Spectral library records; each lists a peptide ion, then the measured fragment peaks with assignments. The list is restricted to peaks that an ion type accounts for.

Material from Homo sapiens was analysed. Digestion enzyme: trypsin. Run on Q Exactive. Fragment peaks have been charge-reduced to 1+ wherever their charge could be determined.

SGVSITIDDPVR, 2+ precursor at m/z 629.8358
145.059 -> 6 b2
173.128 -> 14 SI-28 internal
175.118 -> 15 y1
187.106 -> 6 VS internal
197.127 -> 6 PV internal
201.122 -> 11 SI internal
215.137 -> 5 IT internal
226.117 -> 3 b3-18
244.128 -> 15 b3
313.149 -> 21 b4-18
331.161 -> 6 b4
354.213 -> 3 y3-17
371.238 -> 46 y3
426.233 -> 7 b5-18
486.265 -> 16 y4
601.289 -> 24 y5
621.324 -> 6 precursor-17^2
714.374 -> 26 y6
815.421 -> 100 y7
928.509 -> 27 y8
1015.535 -> 61 y9
Posterior probability: 99%

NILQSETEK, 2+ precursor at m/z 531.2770
147.112 -> 10 y1
200.138 -> 82 a2
216.097 -> 4 QS internal
228.133 -> 22 b2
242.149 -> 10 LQ internal
341.216 -> 7 b3
377.201 -> 8 y3
506.241 -> 2 y4
593.275 -> 29 y5
703.328 -> 4 y6-18
704.312 -> 19 y6-17
721.334 -> 25 y6
834.415 -> 100 y7
Posterior probability: 99%

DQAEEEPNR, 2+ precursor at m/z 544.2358
158.091 -> 1 y1-17
175.119 -> 8 y1
201.087 -> 2 AE internal
212.104 -> 1 PN internal
216.097 -> 5 a2
226.082 -> 8 b2-18
227.065 -> 16 b2-17
244.092 -> 47 b2
289.161 -> 2 y2
298.103 -> 2 b3-17
315.129 -> 11 b3
369.185 -> 9 y3-17
386.214 -> 35 y3
427.145 -> 2 b4-17
444.173 -> 1 b4
497.250 -> 2 y4-18
515.255 -> 25 y4
626.290 -> 6 y5-18
644.298 -> 39 y5
755.331 -> 7 y6-18
773.340 -> 47 y6
844.378 -> 100 y7
Posterior probability: 99%

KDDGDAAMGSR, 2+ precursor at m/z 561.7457
158.091 -> 1 y1-17
175.117 -> 4 y1
226.117 -> 4 b2-18
244.127 -> 4 b2
258.107 -> 1 DAA internal
262.147 -> 1 y2
302.141 -> 1 y3-17
319.170 -> 4 y3
359.153 -> 5 b3
433.186 -> 1 y4-17
450.208 -> 4 y4
514.176 -> 1 b5-17
521.247 -> 6 y5
531.201 -> 3 b5
592.284 -> 20 y6
707.307 -> 3 y7
764.331 -> 17 y8
879.355 -> 25 y9
994.383 -> 50 y10
1122.477 -> 100 precursor
Posterior probability: 99%

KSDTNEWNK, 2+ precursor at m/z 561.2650
147.113 -> 29 y1
159.091 -> 18 Imm-W
198.087 -> 3 TN-18 internal
198.123 -> 2 b2-18
216.098 -> 3 TN internal
216.134 -> 5 b2
244.092 -> 5 NE internal
244.128 -> 9 y2-17
261.155 -> 28 y2
331.161 -> 4 b3
447.234 -> 18 y3
460.165 -> 3 DTNE internal
552.261 -> 14 precursor-18^2
576.274 -> 8 y4
675.290 -> 18 b6
690.327 -> 3 y5
791.368 -> 15 y6
844.353 -> 3 b7-17
861.380 -> 14 b7
906.397 -> 37 y7
958.380 -> 8 b8-17
975.418 -> 13 b8
976.411 -> 26 y8-17
993.424 -> 100 y8
Posterior probability: 99%